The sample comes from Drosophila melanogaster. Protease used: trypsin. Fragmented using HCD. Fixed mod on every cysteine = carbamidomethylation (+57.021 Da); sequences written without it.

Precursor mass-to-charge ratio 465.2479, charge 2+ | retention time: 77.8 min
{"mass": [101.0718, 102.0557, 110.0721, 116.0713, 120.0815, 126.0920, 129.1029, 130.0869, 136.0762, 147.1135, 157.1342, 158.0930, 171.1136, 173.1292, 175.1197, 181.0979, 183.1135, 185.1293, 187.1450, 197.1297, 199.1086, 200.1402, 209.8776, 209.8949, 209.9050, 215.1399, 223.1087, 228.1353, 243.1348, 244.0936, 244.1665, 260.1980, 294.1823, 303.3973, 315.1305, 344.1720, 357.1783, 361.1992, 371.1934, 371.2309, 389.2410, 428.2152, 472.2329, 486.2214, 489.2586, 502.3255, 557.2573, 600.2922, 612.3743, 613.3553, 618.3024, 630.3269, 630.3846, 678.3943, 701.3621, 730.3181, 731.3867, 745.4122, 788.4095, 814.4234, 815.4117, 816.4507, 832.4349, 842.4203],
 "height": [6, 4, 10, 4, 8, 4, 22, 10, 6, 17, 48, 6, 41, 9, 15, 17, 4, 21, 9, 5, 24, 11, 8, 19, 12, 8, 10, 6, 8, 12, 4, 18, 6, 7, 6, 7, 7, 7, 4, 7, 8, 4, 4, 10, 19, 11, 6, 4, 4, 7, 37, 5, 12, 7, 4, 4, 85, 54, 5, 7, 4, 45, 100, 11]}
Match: PTLEQWR
Confidence: 99%
Alternative assignments: none close
Elemental formula: C42H64N12O12; Monoisotopic mass: 928.4767 Da; Intensity explained: 47%; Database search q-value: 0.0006; Observed mass: 928.481 Da; Cleavage: one end was not made by the enzyme; Order not shown by the fragments: none
Marked peaks:
  832.4349 y6
  731.3867 y5
  171.1136 a2
  618.3024 y4
  199.1086 b2
  489.2586 y3
  181.0979 b2-18
  175.1197 y1
  187.1450 int. TL-28
  215.1399 int. TL
  243.1348 int. LE
  814.4234 y6-18
  344.1720 y2-17
  361.1992 y2
  101.0718 immonium Q
  294.1823 b3-18
  158.0930 y1-17
  197.1297 int. TL-18
  815.4117 y6-17
  371.1934 int. LEQ
  102.0557 immonium E
  472.2329 y3-17
  600.2922 y4-18